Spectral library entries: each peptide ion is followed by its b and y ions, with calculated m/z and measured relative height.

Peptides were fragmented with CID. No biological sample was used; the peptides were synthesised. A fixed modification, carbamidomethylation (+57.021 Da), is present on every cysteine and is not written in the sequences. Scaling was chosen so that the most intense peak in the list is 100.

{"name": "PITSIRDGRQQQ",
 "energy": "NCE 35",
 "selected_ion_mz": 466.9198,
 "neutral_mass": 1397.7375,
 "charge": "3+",
 "mass": [147.076, 211.144, 275.135, 312.192, 334.708, 366.175, 392.222, 399.224, 403.194, 420.732, 444.226, 498.783, 500.768, 512.308, 544.284, 559.295, 562.812, 594.808, 616.316, 626.841, 651.350, 668.409, 731.343, 783.436],
 "ab": [1, 7, 1, 1, 2, 1, 7, 1, 1, 1, 1, 1, 2, 1, 9, 1, 1, 100, 8, 4, 31, 1, 1, 1],
 "label": ["y1", "b2", "y2", "b3", "b6++", "y6++", "b7++", "b4", "y3", "b8++", "y7++", "b9++", "y8++", "b5", "y9++", "y4", "b10++", "y10++", "y5", "b11++", "y11++", "b6", "y6", "b7"]}

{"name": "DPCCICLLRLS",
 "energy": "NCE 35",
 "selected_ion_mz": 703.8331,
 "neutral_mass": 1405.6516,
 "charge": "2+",
 "mass": [213.087, 219.134, 301.205, 373.118, 375.235, 381.221, 437.763, 488.319, 517.778, 533.148, 594.770, 597.793, 601.403, 646.232, 646.320, 651.312, 761.434, 806.263, 874.518, 919.347, 1032.431, 1034.549, 1188.532, 1194.579, 1301.616],
 "ab": [1, 2, 1, 5, 42, 1, 1, 20, 1, 6, 100, 19, 10, 27, 27, 74, 32, 7, 13, 13, 40, 13, 11, 4, 1],
 "label": ["b2", "y2", "y5++", "b3", "y3", "y6++", "y7++", "y4", "y8++", "b4", "b9++", "y9++", "y5", "b5", "y10++", "b10++", "y6", "b6", "y7", "b7", "b8", "y8", "b9", "y9", "b10"]}

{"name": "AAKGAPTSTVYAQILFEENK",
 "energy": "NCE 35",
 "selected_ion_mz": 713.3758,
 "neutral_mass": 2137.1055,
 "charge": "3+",
 "mass": [260.124, 261.156, 271.176, 299.171, 328.198, 333.658, 390.198, 390.200, 393.211, 399.235, 442.745, 510.772, 519.241, 524.277, 546.290, 559.796, 597.336, 623.825, 627.822, 666.309, 677.356, 680.367, 684.367, 727.880, 736.909, 771.396, 779.393, 785.415, 810.443, 870.446, 874.965, 884.484, 892.477, 934.475, 939.486, 998.523, 1020.536, 1047.547, 1091.573, 1118.584, 1246.643, 1254.636, 1353.705, 1454.753],
 "ab": [1, 12, 3, 1, 1, 2, 20, 20, 3, 12, 9, 8, 59, 11, 9, 18, 7, 39, 9, 100, 9, 82, 8, 31, 73, 4, 75, 9, 60, 10, 54, 16, 22, 1, 35, 7, 19, 8, 9, 7, 3, 16, 1, 1],
 "label": ["y4++", "y2", "b3", "b7++", "b4", "y5++", "y3", "y6++", "b9++", "b5", "b10++", "y8++", "y4", "b11++", "y9++", "b12++", "b7", "b13++", "y10++", "y5", "y11++", "b14++", "b8", "y12++", "b15++", "y13++", "y6", "b9", "b16++", "y15++", "b17++", "b10", "y7", "y17++", "b18++", "y18++", "y8", "b11", "y9", "b12", "b13", "y10", "y11", "y12"]}

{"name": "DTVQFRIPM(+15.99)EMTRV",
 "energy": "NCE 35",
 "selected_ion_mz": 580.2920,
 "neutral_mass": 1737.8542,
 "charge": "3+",
 "mass": [188.121, 217.082, 274.187, 316.150, 318.163, 374.193, 375.235, 391.680, 430.735, 440.207, 444.209, 479.261, 496.749, 506.276, 552.779, 574.799, 591.277, 617.300, 635.318, 648.334, 682.820, 712.363, 733.344, 747.378, 761.897, 782.354, 811.395, 812.421, 860.462, 879.406, 957.515, 992.490, 1104.551, 1233.593],
 "ab": [1, 4, 1, 4, 1, 5, 3, 1, 3, 36, 8, 4, 5, 3, 6, 7, 2, 3, 5, 100, 1, 76, 1, 6, 37, 3, 4, 2, 14, 10, 1, 1, 1, 1],
 "label": ["y3++", "b2", "y2", "b3", "y5++", "b6++", "y3", "y6++", "b7++", "y7++", "b4", "b8++", "y8++", "y4", "b9++", "y9++", "b5", "b10++", "y5", "y10++", "b11++", "y11++", "b12++", "b6", "y12++", "y6", "b13++", "y13++", "b7", "y7", "b8", "y8", "b9", "b10"]}

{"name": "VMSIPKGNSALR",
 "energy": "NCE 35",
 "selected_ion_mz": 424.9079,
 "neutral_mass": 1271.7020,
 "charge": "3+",
 "mass": [175.119, 180.124, 223.640, 231.116, 280.661, 288.203, 318.148, 328.694, 357.204, 359.240, 373.219, 414.226, 421.746, 431.232, 446.272, 457.742, 478.288, 493.260, 521.804, 549.802, 560.315, 587.324, 617.337, 656.380, 713.401, 745.432, 842.484],
 "ab": [1, 1, 1, 19, 1, 1, 2, 1, 1, 1, 1, 1, 2, 1, 1, 1, 5, 1, 100, 1, 1, 9, 3, 1, 1, 1, 1],
 "label": ["y1", "y3++", "y4++", "b2", "y5++", "y2", "b3", "b6++", "b7++", "y3", "y7++", "b8++", "y8++", "b4", "y4", "b9++", "y9++", "b10++", "y10++", "b11++", "y5", "y11++", "y6", "b6", "b7", "y7", "y8"]}

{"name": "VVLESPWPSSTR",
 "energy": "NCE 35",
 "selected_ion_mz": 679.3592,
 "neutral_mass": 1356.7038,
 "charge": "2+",
 "mass": [199.144, 276.167, 312.228, 363.199, 367.185, 415.711, 441.271, 450.231, 459.227, 523.749, 528.303, 547.283, 580.291, 625.356, 629.825, 733.363, 811.435, 830.416, 908.488, 917.448, 995.520, 1046.490, 1082.552, 1159.574, 1183.599, 1258.643],
 "ab": [4, 1, 9, 2, 1, 4, 14, 9, 7, 1, 20, 51, 46, 4, 3, 7, 28, 100, 2, 59, 2, 24, 2, 21, 1, 1],
 "label": ["b2", "y2", "b3", "y3", "y6++", "y7++", "b4", "y4", "y8++", "y9++", "b5", "y5", "y10++", "b6", "y11++", "y6", "b7", "y7", "b8", "y8", "b9", "y9", "b10", "y10", "b11", "y11"]}

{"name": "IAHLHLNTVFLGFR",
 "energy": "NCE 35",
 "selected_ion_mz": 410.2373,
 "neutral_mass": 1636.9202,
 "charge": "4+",
 "mass": [161.597, 175.119, 185.128, 190.108, 218.139, 229.143, 246.650, 267.157, 300.840, 320.184, 322.187, 333.863, 343.211, 379.209, 400.232, 420.580, 435.271, 439.587, 450.756, 477.264, 485.274, 488.610, 492.293, 500.290, 508.953, 573.825, 602.335, 630.367, 639.361, 658.877, 727.407, 732.411, 799.457, 900.505, 999.573, 1146.642],
 "ab": [1, 1, 1, 4, 1, 1, 9, 1, 2, 20, 5, 7, 1, 46, 1, 12, 1, 4, 17, 1, 4, 1, 14, 28, 2, 100, 1, 6, 11, 1, 1, 1, 1, 1, 1, 1],
 "label": ["y2++", "y1", "b2", "y3++", "b4++", "b6+++", "y4++", "b7+++", "b8+++", "y5++", "y2", "b9+++", "b6++", "y3", "b7++", "b11+++", "b4", "y11+++", "b8++", "y8++", "y12+++", "b13+++", "y4", "b9++", "y13+++", "b10++", "y10++", "b11++", "y5", "y11++", "y12++", "b13++", "b7", "b8", "b9", "b10"]}

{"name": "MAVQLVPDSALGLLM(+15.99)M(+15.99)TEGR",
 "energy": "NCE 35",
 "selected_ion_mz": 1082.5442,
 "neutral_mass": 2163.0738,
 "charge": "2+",
 "mass": [361.183, 430.212, 543.296, 609.266, 612.310, 642.364, 713.339, 739.417, 756.302, 761.866, 811.400, 867.942, 869.386, 931.971, 941.476, 981.505, 982.470, 1012.513, 1039.491, 1125.597, 1182.619, 1223.612, 1295.703, 1310.644, 1408.787, 1425.671, 1522.724, 1555.822, 1621.792, 1734.876, 1932.948, 1989.969],
 "ab": [1, 2, 5, 1, 1, 19, 1, 2, 5, 4, 2, 2, 4, 6, 1, 7, 3, 1, 10, 4, 3, 2, 3, 5, 5, 1, 100, 1, 11, 1, 3, 1],
 "label": ["y3", "b4", "b5", "y5", "y11++", "b6", "y13++", "b7", "y6", "y14++", "y15++", "y16++", "y7", "y17++", "b9", "y18++", "y8", "b10", "y9", "b11", "b12", "y11", "b13", "y12", "b14", "y13", "y14", "b15", "y15", "y16", "b18", "b19"]}

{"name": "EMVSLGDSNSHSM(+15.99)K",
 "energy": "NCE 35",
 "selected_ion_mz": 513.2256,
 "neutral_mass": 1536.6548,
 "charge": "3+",
 "mass": [147.113, 191.094, 259.623, 261.090, 294.148, 303.139, 360.159, 360.161, 381.180, 403.677, 447.191, 461.190, 489.701, 518.239, 546.243, 560.275, 579.248, 589.759, 605.271, 617.296, 622.764, 639.293, 696.282, 704.813, 719.314, 732.323, 806.346, 921.373, 978.395, 1020.430, 1091.479, 1157.489, 1244.521],
 "ab": [1, 1, 1, 1, 1, 1, 1, 1, 1, 2, 1, 3, 100, 1, 12, 1, 1, 55, 1, 1, 1, 13, 1, 1, 1, 1, 1, 1, 1, 1, 1, 1, 1],
 "label": ["y1", "y3++", "y4++", "b2", "y2", "y5++", "b3", "y6++", "y3", "y7++", "b4", "y8++", "y9++", "y4", "y10++", "b5", "b11++", "y11++", "y5", "b6", "b12++", "y12++", "b13++", "y13++", "y6", "b7", "y7", "y8", "y9", "b10", "y10", "b11", "b12"]}

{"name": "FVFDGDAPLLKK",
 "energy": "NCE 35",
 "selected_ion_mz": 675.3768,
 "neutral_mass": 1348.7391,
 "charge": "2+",
 "mass": [247.144, 275.208, 335.237, 388.292, 394.213, 421.261, 478.774, 501.376, 509.239, 552.308, 566.261, 598.429, 601.843, 602.324, 669.466, 681.288, 752.325, 784.493, 841.514, 849.378, 956.541, 962.462, 1075.546, 1103.609, 1202.678, 1203.641],
 "ab": [18, 5, 2, 4, 3, 11, 6, 2, 10, 100, 1, 19, 14, 14, 7, 3, 3, 7, 43, 1, 29, 2, 5, 51, 1, 2],
 "label": ["b2", "y2", "y6++", "y3", "b3", "y8++", "y9++", "y4", "b4", "y10++", "b5", "y5", "y11++", "b11++", "y6", "b6", "b7", "y7", "y8", "b8", "y9", "b9", "b10", "y10", "y11", "b11"]}

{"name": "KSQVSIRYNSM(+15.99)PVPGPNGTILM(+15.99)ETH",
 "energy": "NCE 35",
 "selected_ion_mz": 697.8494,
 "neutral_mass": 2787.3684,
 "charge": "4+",
 "mass": [216.134, 222.134, 257.124, 267.105, 267.164, 321.519, 322.192, 323.647, 344.193, 359.533, 380.189, 386.167, 400.243, 430.713, 437.556, 443.261, 459.223, 469.906, 481.775, 502.929, 516.245, 530.293, 533.202, 535.280, 554.287, 564.771, 582.312, 586.638, 593.282, 641.808, 643.660, 646.286, 655.830, 677.342, 691.343, 704.356, 715.037, 716.007, 739.869, 753.890, 759.371, 782.712, 799.478, 802.417, 813.387, 815.735, 830.927, 844.758, 858.421, 860.418, 879.454, 917.440, 936.475, 962.542, 964.986, 995.456, 1015.510, 1031.483, 1072.052, 1073.506, 1076.585, 1128.535, 1128.594, 1163.617, 1173.564, 1185.557, 1223.099, 1266.633, 1282.610, 1317.157, 1330.644, 1381.678, 1506.773],
 "ab": [1, 1, 2, 1, 1, 1, 1, 4, 1, 1, 3, 2, 1, 3, 3, 1, 1, 3, 1, 21, 1, 1, 11, 3, 4, 7, 6, 3, 2, 29, 9, 47, 47, 28, 1, 4, 13, 4, 3, 100, 13, 1, 1, 7, 1, 1, 14, 4, 2, 4, 4, 6, 6, 1, 4, 1, 11, 1, 5, 4, 1, 1, 1, 1, 1, 1, 1, 4, 6, 1, 1, 1, 1],
 "label": ["b2", "b4++", "y2", "y4++", "b7+++", "b8+++", "b6++", "y5++", "b3", "b9+++", "y6++", "y3", "b7++", "y7++", "b11+++", "b4", "y8++", "b12+++", "b8++", "b13+++", "y9++", "b5", "y4", "b14+++", "b15+++", "y10++", "b10++", "b16+++", "y11++", "y12++", "b18+++", "y5", "b11++", "b19+++", "y13++", "b12++", "b20+++", "y19+++", "y14++", "b13++", "y6", "y21+++", "b7", "b14++", "y15++", "y22+++", "b15++", "b23+++", "y23+++", "y7", "b16++", "y8", "b17++", "b8", "b18++", "y18++", "b19++", "y9", "b20++", "y19++", "b9", "y10", "b21++", "b10", "y21++", "y11", "y22++", "b23++", "y12", "b24++", "y24++", "y13", "b13"]}

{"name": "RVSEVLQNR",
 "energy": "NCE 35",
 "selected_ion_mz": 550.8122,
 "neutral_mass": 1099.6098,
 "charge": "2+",
 "mass": [175.119, 256.177, 265.656, 286.164, 289.162, 315.190, 343.209, 417.220, 423.227, 463.756, 472.251, 530.305, 571.320, 629.373, 684.404, 758.416, 812.462, 845.448, 926.505, 944.516],
 "ab": [25, 9, 1, 1, 9, 2, 14, 9, 1, 4, 99, 38, 67, 100, 97, 12, 75, 69, 59, 78],
 "label": ["y1", "b2", "y4++", "b5++", "y2", "y5++", "b3", "y3", "y7++", "b8++", "b4", "y4", "b5", "y5", "b6", "y6", "b7", "y7", "b8", "y8"]}